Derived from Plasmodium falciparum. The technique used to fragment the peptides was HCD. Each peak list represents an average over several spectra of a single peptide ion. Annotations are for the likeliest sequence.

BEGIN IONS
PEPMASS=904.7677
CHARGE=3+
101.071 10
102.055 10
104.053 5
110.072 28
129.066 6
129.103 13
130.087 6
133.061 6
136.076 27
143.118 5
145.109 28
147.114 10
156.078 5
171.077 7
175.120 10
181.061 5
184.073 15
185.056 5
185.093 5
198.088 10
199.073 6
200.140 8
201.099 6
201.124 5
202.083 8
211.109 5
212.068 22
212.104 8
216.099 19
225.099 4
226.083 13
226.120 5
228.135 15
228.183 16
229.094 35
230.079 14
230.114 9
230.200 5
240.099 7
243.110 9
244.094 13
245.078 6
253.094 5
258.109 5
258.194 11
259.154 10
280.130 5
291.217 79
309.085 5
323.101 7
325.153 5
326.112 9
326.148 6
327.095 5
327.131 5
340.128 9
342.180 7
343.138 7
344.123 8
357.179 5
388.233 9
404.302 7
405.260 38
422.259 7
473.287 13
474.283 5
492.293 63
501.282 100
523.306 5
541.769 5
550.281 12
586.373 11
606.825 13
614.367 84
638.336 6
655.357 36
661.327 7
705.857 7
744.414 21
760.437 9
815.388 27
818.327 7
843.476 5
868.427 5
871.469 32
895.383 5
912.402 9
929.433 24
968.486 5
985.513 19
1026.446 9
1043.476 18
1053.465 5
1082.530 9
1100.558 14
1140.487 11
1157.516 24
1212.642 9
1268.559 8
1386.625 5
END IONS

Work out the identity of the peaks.
501.28 is b3, 614.37 is b4, 291.22 is y1, 492.29 is y3, 405.26 is y2, 655.36 is y4, 229.09 is int NN, 871.47 is b6, 145.11 is cleaved tag, 136.08 is imm. Y, 815.39 is y5, 929.43 is y6, 1157.52 is y8, 216.10 is int NT, 985.51 is b7, 1043.48 is y7, 184.07 is int SN-H2O, 228.14 is int NL, 226.08 is int NE-H2O, 473.29 is a3, 244.09 is int NE, 258.19 is b1, 586.37 is a4, 1140.49 is y8-NH3, 102.06 is imm. E, 101.07 is imm. Q, 198.09 is int NT-H2O, 1026.45 is y7-NH3, 912.40 is y6-NH3, 1082.53 is b8-NH3, 1212.64 is b9, 243.11 is int QN, 230.11 is int TQ, 388.23 is y2-NH3, 202.08 is int SN, 1268.56 is y9-NH3, 200.14 is int NL-CO, 212.10 is int TQ-H2O, 240.10 is int EQ-H2O, 343.14 is int NNN, 342.18 is int NNL, 638.34 is y4-NH3, 201.10 is int NN-CO, 1386.63 is y10, 474.28 is y3-H2O, 968.49 is b7-NH3, 843.48 is a6, 357.18 is int NEI, 258.11 is int EQ, 230.20 is a1

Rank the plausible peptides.
[iTRAQ4plex]-INEIEQNNLNTQNNNC[Carbamidomethyl]YSNK[iTRAQ4plex]
ID confidence: very strong, 99%

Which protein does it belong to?
Uncharacterized protein PF13_0277 (PF13_0277, Q8IDG7), residues 408 to 427.

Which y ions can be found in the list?
y1, y2, y3, y4, y5, y6, y7, y8 and y10.

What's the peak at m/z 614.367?
m/z: 614.367 | Ion: b4 | Description: the first 4 residues (INEI), charge 1+